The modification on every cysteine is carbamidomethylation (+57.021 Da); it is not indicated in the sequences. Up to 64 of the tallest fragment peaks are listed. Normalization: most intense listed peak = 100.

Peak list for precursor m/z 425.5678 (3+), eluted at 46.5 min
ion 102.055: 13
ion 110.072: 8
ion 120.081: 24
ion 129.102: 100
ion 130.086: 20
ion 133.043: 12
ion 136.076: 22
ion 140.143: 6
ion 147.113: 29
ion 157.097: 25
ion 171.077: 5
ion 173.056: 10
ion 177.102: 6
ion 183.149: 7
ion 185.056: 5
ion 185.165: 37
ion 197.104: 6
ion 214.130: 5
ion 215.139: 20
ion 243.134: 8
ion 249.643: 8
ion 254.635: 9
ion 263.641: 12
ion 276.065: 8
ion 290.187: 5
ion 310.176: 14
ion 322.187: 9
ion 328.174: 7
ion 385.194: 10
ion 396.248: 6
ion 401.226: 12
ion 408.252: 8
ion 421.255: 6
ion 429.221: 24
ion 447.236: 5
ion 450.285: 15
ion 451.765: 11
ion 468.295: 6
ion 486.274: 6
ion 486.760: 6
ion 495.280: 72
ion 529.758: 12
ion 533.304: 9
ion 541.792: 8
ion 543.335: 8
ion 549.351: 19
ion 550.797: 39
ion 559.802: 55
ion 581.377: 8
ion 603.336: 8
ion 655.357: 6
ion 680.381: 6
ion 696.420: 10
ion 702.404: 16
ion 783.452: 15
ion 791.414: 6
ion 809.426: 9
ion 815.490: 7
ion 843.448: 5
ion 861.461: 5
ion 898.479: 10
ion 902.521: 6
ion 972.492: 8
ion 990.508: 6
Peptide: [Carbamyl]-LESSIVRHYK, 99%
Modifications: carbamylation on the N-terminus
Precursor mass error: +2.9 ppm
Intensity explained: 51%
Source protein: Zinc finger protein Rlf (RLF, Q13129)
Location: 1562-1571
Species: Homo sapiens
Observed mass: 1273.682 Da
Annotation: 147.113 [y1 +K], 310.176 [y2 +Y], 447.236 [y3 +H], 603.336 [y4 +R], 702.404 [y5 +V], 815.490 [y6 +I], 408.252 [y6^2+], 902.521 [y7 +S], 451.765 [y7^2+], 495.280 [y8^2+ +S], 559.802 [y9^2+ +E], 157.097 [b1 +[Carbamyl]-L], 130.086 [y1-NH3], 486.274 [y8-H2O^2+], 550.797 [y9-H2O^2+], 129.102 [a1], 102.055 [imm(E)], 110.072 [imm(H)], 136.076 [imm(Y)]

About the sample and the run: organism=Homo sapiens. Sample conditions: strain: U2OS; treatment: untreated; time: 0 h; extract: His10-SUMO-2 conjugate purification (denaturing). The digest was prepared with trypsin. The fragmentation method was HCD.